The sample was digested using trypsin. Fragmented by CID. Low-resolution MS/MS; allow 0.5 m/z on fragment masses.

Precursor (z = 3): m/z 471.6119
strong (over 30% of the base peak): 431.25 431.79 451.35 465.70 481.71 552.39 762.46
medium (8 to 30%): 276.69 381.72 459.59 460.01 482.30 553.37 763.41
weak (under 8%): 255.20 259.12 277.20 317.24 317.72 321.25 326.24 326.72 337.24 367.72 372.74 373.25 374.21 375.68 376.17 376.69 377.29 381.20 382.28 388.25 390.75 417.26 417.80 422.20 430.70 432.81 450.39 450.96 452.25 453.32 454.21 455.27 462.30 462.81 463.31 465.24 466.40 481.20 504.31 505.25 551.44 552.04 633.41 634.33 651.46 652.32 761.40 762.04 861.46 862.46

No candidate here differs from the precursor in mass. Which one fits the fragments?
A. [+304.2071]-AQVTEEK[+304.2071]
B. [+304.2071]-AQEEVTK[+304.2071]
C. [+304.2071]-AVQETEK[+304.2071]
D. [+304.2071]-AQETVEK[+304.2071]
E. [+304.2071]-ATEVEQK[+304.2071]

B ([+304.2071]-AQEEVTK[+304.2071]). The b and y ion matches total 4 for A, 12 for B, 2 for C, 6 for D and 2 for E.

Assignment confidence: 0.99
Ion assignments:
276.69 → y2++
326.24 → y3++
376.17 → b1+
381.72 → b4++ or y4-H2O++
422.20 → b5-H2O++
431.25 → b5++
451.35 → y1+
452.25 → y1+ isotope
465.70 → p-H2O+++
481.71 → b6++
504.31 → b2+
505.25 → b2+ isotope
552.39 → y2+
553.37 → y2+ isotope
651.46 → y3+
652.32 → y3+ isotope
762.46 → b4+
763.41 → b4+ isotope
861.46 → b5+
862.46 → b5+ isotope